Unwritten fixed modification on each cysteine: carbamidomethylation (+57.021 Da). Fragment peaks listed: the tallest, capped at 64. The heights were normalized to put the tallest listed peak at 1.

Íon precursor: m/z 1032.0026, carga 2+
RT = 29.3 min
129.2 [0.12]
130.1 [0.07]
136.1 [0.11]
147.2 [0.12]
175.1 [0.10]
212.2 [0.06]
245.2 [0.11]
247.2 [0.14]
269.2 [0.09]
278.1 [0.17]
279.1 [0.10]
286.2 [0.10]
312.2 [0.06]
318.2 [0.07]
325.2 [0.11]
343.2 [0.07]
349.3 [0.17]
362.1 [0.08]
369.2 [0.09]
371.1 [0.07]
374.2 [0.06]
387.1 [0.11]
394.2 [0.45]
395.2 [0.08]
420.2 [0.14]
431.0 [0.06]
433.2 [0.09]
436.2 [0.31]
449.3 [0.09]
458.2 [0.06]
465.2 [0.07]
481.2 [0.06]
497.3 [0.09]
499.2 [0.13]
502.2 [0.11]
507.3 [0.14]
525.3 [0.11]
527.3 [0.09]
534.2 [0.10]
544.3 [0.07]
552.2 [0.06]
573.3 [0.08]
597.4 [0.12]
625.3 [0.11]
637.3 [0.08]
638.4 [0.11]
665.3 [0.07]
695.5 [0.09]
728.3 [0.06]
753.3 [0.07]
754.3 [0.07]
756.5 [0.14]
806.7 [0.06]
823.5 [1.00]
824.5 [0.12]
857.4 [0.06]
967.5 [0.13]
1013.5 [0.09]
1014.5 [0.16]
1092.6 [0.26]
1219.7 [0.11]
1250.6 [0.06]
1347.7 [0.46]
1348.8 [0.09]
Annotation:
147.2 → y1
499.2 → y5
823.5 → y8
1092.6 → y11
597.4 → y12(2+)
1250.6 → y13
1347.7 → y14
286.2 → b3
544.3 → b5
481.2 → y5-H2O
637.3 → y6-H2O
638.4 → y6-NH3
269.2 → b3-NH3
387.1 → a4
824.5 → y8+i
1348.8 → y14+i
Potential peptides: {"GLDEEATPGTPGDPARPPASK": "confident"}
PTMs: none
Molecular formula: C87H139N25O33
Calculated mass: 2061.9967 Da
Mass error: -2.9 ppm
Share of listed intensity explained: 37%
Bonds covered: 9 of 20
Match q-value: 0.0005
From protein: Cytoplasmic tRNA 2-thiolation protein 1 (CTU1, Q7Z7A3)
Protein's organism: Homo sapiens
Measured neutral mass: 2061.991 Da
Order not shown by the fragments: G1-D3, A6-T7, P11-D13, P14-R16, P17-S20

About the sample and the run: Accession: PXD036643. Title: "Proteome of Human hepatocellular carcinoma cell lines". Sample source (organism): Homo sapiens. Experimental condition: run type: fraction series; strain: HCCLM3; material: cultured cells; health: hepatocellular carcinoma; medium: DMEM with 10% fetal bovine serum; extract: whole-cell lysate tryptic peptides, high-pH reversed-phase fractionated; fraction: 1. The digest was prepared with trypsin. Spectra from Q Exactive HF, fragmentation method HCD. Low-resolution MS/MS; allow 0.5 m/z on fragment masses.